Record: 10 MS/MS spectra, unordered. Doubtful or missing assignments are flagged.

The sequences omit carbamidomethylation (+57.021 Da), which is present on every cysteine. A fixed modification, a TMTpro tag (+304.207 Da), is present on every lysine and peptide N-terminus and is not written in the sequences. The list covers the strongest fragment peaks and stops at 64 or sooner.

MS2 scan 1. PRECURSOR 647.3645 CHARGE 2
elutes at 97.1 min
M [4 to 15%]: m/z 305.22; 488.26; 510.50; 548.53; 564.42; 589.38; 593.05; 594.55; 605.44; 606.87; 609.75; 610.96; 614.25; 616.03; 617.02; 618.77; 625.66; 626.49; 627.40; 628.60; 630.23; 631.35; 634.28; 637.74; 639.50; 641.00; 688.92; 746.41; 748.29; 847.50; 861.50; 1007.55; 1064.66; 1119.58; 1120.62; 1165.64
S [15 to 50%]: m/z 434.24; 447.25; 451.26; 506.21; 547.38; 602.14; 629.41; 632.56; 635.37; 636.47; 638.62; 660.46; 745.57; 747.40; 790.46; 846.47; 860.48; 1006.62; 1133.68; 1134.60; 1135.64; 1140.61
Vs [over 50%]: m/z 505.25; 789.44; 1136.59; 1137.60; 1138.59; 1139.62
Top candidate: EIIEGCIR - 98%
PTMs: only the fixed ones
Backbone bonds with an ion: 7 of 7
Precursor neutral mass: 1292.714 Da
Assignments:
505.25  y4
634.28  y5
747.40  y6
860.48  y7
434.24  b1
547.38  b2
660.46  b3
789.44  b4
846.47  b5
1006.62  b6
1119.58  b7
488.26  y4-NH3
632.56  a3
638.62  parent-H2O^2
506.21  y4 13C
548.53  b2 13C
748.29  y6 13C
790.46  b4 13C
847.50  b5 13C
861.50  y7 13C
1007.55  b6 13C
1120.62  b7 13C

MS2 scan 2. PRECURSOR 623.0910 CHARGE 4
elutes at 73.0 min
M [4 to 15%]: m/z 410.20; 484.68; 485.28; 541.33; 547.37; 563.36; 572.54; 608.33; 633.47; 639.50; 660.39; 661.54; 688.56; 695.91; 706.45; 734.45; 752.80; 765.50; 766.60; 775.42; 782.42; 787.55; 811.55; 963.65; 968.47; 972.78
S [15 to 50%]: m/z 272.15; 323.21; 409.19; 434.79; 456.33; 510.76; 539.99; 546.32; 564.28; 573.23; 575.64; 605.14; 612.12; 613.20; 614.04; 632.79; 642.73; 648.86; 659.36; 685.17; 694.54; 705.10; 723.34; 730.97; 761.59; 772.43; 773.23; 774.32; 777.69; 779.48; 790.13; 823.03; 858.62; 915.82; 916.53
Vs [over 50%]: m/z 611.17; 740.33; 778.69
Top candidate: no peptide assigned
Precursor neutral mass: 2488.335 Da

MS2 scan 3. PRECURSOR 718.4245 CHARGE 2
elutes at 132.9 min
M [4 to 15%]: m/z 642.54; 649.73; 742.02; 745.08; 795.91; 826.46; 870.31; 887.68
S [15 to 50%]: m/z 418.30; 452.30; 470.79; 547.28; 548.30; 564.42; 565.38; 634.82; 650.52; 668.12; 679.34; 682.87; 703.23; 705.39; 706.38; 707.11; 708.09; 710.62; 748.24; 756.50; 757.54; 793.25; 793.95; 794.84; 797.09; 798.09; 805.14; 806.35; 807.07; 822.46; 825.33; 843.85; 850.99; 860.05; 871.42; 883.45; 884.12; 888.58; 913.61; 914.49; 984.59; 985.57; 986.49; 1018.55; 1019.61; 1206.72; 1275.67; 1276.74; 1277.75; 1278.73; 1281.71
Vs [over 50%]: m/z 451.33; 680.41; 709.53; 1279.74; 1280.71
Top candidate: IFDSFAK - 55%; else anything else - 45%
Precursor neutral mass: 1434.834 Da
Assignments:
451.33  y1
756.50  y4
871.42  y5
1018.55  y6
418.30  b1
565.38  b2
680.41  b3
914.49  b5
985.57  b6
547.28  b2-H2O
709.53  parent-H2O^2
452.30  y1 13C
757.54  y4 13C
986.49  b6 13C
1019.61  y6 13C

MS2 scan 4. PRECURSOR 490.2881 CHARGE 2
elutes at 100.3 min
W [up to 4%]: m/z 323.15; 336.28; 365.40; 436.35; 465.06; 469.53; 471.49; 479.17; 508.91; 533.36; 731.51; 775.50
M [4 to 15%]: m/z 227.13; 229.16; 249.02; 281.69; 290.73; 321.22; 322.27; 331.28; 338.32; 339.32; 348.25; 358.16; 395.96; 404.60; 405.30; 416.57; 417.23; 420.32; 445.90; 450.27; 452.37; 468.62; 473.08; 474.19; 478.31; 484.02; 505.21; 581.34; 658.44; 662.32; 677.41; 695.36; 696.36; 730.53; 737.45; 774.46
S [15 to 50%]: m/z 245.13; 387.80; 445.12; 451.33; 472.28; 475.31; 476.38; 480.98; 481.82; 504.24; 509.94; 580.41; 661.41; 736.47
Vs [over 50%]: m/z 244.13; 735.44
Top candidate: no reliable match
Precursor neutral mass: 978.562 Da

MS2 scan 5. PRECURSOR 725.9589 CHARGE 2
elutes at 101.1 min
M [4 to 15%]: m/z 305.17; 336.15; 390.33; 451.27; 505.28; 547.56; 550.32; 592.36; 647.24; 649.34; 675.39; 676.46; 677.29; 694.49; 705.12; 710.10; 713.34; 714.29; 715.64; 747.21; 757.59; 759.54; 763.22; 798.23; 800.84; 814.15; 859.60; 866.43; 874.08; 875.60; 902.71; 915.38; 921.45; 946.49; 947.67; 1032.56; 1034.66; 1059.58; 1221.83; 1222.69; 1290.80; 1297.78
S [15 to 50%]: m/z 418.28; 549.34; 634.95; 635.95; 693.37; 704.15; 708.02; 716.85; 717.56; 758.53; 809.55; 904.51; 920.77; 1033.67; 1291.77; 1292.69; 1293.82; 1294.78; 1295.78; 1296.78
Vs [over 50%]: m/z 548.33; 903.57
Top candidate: LSSTPLPK - 90%
PTMs: only the fixed ones
Backbone bonds with an ion: 6 of 7
Precursor neutral mass: 1449.903 Da
Assignments:
451.27  y1
548.33  y2
758.53  y4
859.60  y5
946.49  y6
1033.67  y7
418.28  b1
505.28  b2
592.36  b3
693.37  b4
903.57  b6
675.39  b4-H2O
390.33  a1
875.60  a6
716.85  parent-H2O^2
549.34  y2 13C
676.46  b4-H2O 13C
694.49  b4 13C
759.54  y4 13C
904.51  b6 13C
1034.66  y7 13C

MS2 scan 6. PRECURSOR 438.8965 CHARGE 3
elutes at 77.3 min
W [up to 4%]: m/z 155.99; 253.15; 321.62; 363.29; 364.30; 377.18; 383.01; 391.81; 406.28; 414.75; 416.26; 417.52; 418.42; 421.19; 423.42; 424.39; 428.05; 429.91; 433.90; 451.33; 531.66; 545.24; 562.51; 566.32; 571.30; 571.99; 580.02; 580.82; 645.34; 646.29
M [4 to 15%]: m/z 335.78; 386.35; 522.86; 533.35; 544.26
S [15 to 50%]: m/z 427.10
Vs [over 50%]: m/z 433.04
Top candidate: unknown
Precursor neutral mass: 1313.668 Da

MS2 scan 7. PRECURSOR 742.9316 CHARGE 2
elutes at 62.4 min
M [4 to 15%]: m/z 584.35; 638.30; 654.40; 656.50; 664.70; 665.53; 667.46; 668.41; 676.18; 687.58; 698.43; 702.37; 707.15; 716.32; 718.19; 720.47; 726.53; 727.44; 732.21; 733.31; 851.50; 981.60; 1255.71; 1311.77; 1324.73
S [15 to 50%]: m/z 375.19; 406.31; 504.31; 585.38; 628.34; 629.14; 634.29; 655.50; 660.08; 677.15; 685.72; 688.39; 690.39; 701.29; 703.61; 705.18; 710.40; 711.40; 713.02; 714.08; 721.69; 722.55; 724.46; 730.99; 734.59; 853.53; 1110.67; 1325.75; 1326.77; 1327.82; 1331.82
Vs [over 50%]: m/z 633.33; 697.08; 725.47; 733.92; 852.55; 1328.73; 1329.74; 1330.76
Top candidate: KDEEISR - 30%; else anything else - 70%
Precursor neutral mass: 1483.849 Da
Assignments:
375.19  y3
504.31  y4
633.33  y5
852.55  b2
981.60  b3
1110.67  b4
733.92  parent-H2O^2
634.29  y5 13C
853.53  b2 13C

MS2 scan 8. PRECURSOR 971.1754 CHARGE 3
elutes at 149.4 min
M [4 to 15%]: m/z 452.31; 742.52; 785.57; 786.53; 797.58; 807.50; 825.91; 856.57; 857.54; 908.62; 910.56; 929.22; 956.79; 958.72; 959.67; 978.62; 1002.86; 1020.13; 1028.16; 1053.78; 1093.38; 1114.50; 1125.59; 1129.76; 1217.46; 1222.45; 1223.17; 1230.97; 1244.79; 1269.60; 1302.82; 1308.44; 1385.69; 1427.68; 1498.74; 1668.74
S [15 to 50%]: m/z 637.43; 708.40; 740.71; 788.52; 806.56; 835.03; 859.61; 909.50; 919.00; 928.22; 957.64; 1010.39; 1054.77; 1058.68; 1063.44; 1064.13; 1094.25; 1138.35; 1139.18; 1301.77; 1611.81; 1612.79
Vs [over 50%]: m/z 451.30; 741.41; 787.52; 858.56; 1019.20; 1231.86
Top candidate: no reliable match
Precursor neutral mass: 2910.504 Da

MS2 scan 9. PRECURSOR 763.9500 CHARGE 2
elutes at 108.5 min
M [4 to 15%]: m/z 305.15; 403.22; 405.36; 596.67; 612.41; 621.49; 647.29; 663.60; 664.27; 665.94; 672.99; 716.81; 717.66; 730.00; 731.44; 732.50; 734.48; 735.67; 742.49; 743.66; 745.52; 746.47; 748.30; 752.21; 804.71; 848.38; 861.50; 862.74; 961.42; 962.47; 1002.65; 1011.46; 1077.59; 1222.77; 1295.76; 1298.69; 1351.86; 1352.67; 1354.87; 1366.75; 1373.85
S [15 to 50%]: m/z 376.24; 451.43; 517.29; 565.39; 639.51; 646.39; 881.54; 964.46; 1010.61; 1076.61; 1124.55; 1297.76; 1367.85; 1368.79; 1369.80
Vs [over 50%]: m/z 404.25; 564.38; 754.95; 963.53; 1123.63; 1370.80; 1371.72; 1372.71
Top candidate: VLEDSDLK - 80%; else anything else - 20%
Precursor neutral mass: 1525.885 Da
Assignments:
451.43  y1
564.38  y2
881.54  y5
1010.61  y6
1123.63  y7
404.25  b1
517.29  b2
646.39  b3
848.38  b5
963.53  b6
1076.61  b7
376.24  a1
754.95  parent-H2O^2
405.36  b1 13C
565.39  y2 13C
647.29  b3 13C
964.46  b6 13C
1011.46  y6 13C
1077.59  b7 13C
1124.55  y7 13C

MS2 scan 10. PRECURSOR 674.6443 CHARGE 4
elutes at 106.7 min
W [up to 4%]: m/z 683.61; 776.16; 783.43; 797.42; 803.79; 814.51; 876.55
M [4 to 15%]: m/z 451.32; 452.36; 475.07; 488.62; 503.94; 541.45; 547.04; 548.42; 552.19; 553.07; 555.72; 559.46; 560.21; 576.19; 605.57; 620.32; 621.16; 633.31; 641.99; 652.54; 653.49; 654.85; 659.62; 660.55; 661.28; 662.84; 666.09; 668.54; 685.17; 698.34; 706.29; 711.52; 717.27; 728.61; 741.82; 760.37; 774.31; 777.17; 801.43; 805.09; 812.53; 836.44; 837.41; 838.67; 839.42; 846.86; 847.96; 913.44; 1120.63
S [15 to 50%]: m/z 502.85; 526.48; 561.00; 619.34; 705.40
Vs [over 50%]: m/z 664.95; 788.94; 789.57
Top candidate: no peptide assigned
Precursor neutral mass: 2694.548 Da

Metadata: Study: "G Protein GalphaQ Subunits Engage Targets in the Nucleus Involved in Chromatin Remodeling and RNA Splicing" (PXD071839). Origin (species): Homo sapiens. Experimental condition: strain: HEK293A; material: cells; extract: streptavidin pulldown of biotinylated proteins; multiplexed conditions: Galphaq(Q209L)-TurboID, Galphaq(wild type)-TurboID, TurboID-CaaX control. Peptides were produced with trypsin as the protease. MS/MS on Orbitrap Fusion, fragmentation by CID. The fragment scans are low resolution (about ±0.5 m/z).